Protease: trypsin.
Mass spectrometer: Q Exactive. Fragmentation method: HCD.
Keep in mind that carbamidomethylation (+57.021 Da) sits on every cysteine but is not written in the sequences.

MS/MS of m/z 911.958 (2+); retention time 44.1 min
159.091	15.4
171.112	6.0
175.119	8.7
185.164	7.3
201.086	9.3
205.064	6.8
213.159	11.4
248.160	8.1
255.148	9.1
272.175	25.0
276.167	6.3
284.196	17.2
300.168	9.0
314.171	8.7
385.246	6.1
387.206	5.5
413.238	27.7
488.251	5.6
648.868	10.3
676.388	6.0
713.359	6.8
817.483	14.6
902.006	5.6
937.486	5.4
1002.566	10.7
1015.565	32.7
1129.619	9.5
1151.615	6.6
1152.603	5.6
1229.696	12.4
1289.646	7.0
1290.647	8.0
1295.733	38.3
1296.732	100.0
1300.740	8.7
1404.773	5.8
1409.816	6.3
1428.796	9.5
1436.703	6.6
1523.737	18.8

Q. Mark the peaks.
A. 1015.565 = y9; 272.175 = a2; 1523.737 = y13; 159.091 = immonium W; 1129.619 = y10; 300.168 = b2; 248.160 = y2; 1290.647 = y11+i; 1289.646 = y11; 1436.703 = y12; 676.388 = y6; 387.206 = b3

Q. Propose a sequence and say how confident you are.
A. WLSFCNPELSDIITK, very strong